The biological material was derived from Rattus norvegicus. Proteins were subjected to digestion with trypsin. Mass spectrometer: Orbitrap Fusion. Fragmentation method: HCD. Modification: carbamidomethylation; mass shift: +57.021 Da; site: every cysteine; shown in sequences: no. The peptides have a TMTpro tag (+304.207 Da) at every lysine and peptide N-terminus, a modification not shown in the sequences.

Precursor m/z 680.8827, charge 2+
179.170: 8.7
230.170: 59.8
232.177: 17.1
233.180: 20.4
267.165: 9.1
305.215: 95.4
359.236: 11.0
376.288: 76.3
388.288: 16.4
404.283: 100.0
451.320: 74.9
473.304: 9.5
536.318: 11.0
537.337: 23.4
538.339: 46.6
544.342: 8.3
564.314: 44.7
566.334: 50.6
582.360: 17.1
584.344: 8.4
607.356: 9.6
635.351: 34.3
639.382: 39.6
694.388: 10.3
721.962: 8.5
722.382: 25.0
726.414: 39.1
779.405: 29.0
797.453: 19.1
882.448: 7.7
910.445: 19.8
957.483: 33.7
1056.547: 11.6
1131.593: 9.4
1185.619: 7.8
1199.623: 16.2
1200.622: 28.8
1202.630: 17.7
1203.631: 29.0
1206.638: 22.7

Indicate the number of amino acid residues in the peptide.
7 residues long.

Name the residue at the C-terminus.
Lysine (K).

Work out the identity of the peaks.
451.32 is y1 +K, 582.36 is y2 +M, 639.38 is y3 +G, 726.41 is y4 +S, 797.45 is y5 +A, 957.48 is y6 +C, 404.28 is b1 +V, 564.31 is b2 +C, 635.35 is b3 +A, 722.38 is b4 +S, 779.41 is b5 +G, 910.45 is b6 +M, 376.29 is a1, 536.32 is a2, 607.36 is a3, 694.39 is a4, 882.45 is a6, 305.22 is tag ion

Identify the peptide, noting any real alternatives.
1. VCASGMK	99%

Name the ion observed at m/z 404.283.
m/z 404.283 represents b1, namely the first residue (V), charge 1+.

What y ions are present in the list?
y1, y2, y3, y4, y5 and y6.